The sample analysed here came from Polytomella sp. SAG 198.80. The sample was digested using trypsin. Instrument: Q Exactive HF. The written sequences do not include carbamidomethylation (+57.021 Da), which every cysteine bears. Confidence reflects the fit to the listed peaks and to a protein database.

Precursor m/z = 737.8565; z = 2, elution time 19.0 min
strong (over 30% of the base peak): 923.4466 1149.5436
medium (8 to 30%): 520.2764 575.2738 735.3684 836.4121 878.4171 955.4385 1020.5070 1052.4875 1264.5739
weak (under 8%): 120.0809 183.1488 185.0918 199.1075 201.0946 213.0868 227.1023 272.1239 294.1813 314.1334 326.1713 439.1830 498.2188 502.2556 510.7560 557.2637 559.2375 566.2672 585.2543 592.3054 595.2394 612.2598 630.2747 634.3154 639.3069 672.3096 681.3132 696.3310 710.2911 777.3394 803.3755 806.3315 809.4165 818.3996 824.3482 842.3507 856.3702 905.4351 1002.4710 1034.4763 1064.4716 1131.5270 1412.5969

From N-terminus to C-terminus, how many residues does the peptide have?
The peptide is 13 residues long.

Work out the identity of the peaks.
y2 +FK 294.1813, y4 +PE 520.2764, y5 +N 634.3154, y6 +T 735.3684, y7 +T 836.4121, y8 +S 923.4466, y10 +PE 1149.5436, y10²⁺ 575.2738, y11 +D 1264.5739, y12²⁺ +P 681.3132, b3 +LPD 326.1713, b9 955.4385, b10 +P 1052.4875, y7-H2O 818.3996, y8-H2O 905.4351, y10-H2O 1131.5270, y10-H2O²⁺ 566.2672, y12-H2O²⁺ 672.3096, b10-H2O 1034.4763, a2 183.1488, int. PD-CO 185.0918, int. PE-CO 199.1075, int. PD 213.0868, int. PE 227.1023, int. PES 314.1334, int. PDPE 439.1830, int. PESTTN 630.2747, immonium F 120.0809

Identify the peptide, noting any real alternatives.
LPDPESTTNPEFK
Reliability: 99%

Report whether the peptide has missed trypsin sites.
No.